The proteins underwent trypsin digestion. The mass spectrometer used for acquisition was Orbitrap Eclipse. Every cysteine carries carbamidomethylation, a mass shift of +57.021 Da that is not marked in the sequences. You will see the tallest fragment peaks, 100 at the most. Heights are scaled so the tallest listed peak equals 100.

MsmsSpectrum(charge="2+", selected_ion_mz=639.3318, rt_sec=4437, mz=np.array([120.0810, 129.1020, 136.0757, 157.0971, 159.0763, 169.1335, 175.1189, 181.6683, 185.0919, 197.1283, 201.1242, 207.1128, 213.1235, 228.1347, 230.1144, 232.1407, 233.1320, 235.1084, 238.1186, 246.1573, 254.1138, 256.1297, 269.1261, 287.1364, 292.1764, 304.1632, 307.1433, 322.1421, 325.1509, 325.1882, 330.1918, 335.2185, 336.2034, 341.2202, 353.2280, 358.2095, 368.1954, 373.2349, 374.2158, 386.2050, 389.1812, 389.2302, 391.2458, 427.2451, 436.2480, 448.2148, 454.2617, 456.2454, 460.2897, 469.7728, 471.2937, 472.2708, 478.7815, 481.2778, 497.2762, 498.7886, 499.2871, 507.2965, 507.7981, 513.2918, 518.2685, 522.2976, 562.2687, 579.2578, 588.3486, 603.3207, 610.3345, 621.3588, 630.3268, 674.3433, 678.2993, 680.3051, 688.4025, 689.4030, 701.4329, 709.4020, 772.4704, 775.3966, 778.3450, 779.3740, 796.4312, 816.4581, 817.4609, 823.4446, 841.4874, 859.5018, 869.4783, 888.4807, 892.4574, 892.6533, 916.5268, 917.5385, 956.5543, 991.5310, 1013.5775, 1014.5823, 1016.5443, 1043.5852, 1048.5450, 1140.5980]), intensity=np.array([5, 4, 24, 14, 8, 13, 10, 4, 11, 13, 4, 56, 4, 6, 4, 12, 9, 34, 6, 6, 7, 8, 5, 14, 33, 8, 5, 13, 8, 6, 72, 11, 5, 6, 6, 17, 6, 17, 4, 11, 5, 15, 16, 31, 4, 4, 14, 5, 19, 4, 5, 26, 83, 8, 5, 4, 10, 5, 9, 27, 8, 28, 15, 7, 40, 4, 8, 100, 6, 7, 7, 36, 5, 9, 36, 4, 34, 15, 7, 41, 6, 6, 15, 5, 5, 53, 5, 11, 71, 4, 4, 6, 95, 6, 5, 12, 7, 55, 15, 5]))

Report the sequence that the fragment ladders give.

The neutral mass calculated from the precursor m/z 639.3318 and charge 2+ is 1276.649 Da.

y series | from C-terminus | start H2O + H+ (19.018):
y1 175.1189: +156.1011 = R
y2 232.1407: +57.0218 = G
y4 448.2148: +216.0741 = possibly D + T, or E + S
y5 579.2578: +131.0430 = M
y6 680.3051: +101.0473 = T
y7 779.3740: +99.0689 = V
y8 892.4574: +113.0834 = L/I
y9 991.5310: +99.0736 = V
y10 1048.5450: +57.0140 = G
Difference between MH+ and the last y ion: 229.11 = possibly Q + T

For the b series, read from the N-terminus and start from a proton (1.007):
b2 159.0763: +158.0690 = possibly A + S, or G + T
b3 230.1144: +71.0381 = A
b4 287.1364: +57.0220 = G
b5 386.2050: +99.0686 = V
b6 499.2871: +113.0821 = L/I

Putting the steps together: [gap 158.0690]AGVLVTM[gap 216.0741]GR. This is not a full sequence. L = Leu or Ile.

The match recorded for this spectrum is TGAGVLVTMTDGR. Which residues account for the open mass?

TG weighs 158.069, for the gap of 158.0690.
TD weighs 216.075, for the gap of 216.0741.
Its calculated mass is 1276.645 Da, and the precursor gives 1276.649.

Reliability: 99%
Peak labels: 175.1189 (y1), 232.1407 (y2), 448.2148 (y4), 579.2578 (y5), 680.3051 (y6), 779.3740 (y7), 892.4574 (y8), 991.5310 (y9), 1048.5450 (y10), 159.0763 (b2), 230.1144 (b3), 287.1364 (b4), 386.2050 (b5), 499.2871 (b6), 269.1261 (b4-H2O), 368.1954 (b5-H2O), 481.2778 (b6-H2O), 358.2095 (a5), 471.2937 (a6), 630.3268 (parent-H2O++)
Apparently also in the isolation window: AYSPSALQTLAR/2 at m/z 639.35, with 235.1084 (b2), 246.1573 (y2), 322.1421 (b3), 460.2897 (y4), 588.3486 (y5), 701.4329 (y6), 772.4704 (y7), 859.5018 (y8), 956.5543 (y9), 1043.5852 (y10)